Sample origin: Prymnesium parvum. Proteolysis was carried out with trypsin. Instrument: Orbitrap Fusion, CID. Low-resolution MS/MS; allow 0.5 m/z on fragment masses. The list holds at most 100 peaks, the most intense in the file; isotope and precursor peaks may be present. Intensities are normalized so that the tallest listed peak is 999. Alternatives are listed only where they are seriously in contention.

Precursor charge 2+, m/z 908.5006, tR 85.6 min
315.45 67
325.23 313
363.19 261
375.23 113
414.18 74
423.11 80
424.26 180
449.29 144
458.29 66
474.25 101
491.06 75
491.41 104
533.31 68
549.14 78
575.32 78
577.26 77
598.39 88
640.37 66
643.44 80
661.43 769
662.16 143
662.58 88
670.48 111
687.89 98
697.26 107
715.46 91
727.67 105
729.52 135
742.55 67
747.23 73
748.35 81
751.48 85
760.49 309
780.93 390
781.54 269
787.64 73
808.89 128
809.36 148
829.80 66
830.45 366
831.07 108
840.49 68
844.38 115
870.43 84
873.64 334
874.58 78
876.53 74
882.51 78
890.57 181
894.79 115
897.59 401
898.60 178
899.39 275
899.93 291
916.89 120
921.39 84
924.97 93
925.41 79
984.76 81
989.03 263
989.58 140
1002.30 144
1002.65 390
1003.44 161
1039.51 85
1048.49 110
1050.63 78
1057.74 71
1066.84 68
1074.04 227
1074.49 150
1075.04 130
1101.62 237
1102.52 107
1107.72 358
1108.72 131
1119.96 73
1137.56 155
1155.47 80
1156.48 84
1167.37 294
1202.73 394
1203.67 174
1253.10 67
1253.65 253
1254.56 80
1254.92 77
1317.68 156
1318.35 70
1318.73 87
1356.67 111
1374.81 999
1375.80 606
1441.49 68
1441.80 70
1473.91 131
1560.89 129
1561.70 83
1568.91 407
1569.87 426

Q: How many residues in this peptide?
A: 18 residues.

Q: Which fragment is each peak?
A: y3 (363.19); y4 (491.41); y6 (661.43); y7 (760.49); y8 (873.64); y9 (1002.65); y10 (1101.62); y11 (1202.73); y12 (1317.68); y13 (1374.81); y13^2 (687.89); y14 (1473.91); y15 (1560.89); y15^2 (780.93); y16^2 (830.45); b8 (715.46); b16 (1568.91); y4-NH3 (474.25); y6-H2O (643.44); y7-H2O (742.55); b4-H2O (325.23); b5-H2O (424.26); b10-H2O (925.41); b12-H2O (1137.56); a5 (414.18); prec-H2O^2 (899.39); y8 isotope (874.58); y10 isotope (1102.52); y11 isotope (1203.67); y13 isotope (1375.80); y15 isotope (1561.70); b16 isotope (1569.87)

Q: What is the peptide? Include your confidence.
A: GVVSVGDTVELVGLKDTK - very strong, 99%